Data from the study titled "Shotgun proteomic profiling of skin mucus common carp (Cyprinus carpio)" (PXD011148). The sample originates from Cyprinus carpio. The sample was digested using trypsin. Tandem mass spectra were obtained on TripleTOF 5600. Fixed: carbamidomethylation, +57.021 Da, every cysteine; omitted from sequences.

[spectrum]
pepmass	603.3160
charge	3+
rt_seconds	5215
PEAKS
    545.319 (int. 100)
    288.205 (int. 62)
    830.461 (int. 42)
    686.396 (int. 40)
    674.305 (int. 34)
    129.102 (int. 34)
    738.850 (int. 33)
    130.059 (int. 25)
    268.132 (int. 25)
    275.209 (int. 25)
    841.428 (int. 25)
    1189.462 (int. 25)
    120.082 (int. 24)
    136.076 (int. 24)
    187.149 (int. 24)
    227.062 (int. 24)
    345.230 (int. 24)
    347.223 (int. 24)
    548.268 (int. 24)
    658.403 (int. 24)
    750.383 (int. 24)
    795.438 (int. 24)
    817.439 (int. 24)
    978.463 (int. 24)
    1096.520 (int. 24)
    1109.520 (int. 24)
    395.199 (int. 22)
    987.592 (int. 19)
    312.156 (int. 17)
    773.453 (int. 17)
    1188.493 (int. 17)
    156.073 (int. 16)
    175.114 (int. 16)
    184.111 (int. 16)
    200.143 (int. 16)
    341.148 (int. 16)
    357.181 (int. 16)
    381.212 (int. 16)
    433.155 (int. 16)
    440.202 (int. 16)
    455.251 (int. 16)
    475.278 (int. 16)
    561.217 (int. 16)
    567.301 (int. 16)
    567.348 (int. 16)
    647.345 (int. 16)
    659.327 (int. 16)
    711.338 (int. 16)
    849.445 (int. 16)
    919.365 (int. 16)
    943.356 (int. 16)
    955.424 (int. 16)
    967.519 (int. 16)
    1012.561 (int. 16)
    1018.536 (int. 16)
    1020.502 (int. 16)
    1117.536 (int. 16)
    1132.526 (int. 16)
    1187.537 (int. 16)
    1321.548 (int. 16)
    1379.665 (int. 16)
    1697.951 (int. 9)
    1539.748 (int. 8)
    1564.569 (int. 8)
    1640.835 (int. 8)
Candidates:
1) STEDQLFDTLIPTSIK (prob. 90%)
Modifications: none
Chemical formula: C80H130N18O29
Theoretical neutral mass: 1806.9251 Da
Bond coverage: 7 of 15
Neutral mass: 1806.926 Da
Explained peaks:
* 120.082 = imm. F
* 129.102 = y1-H2O
* 347.223 = y3
* 433.155 = b4
* 545.319 = y5
* 561.217 = b5
* 658.403 = y6
* 674.305 = b6
* 919.365 = b8-NH3
* 987.592 = y9
* 1132.526 = b10-H2O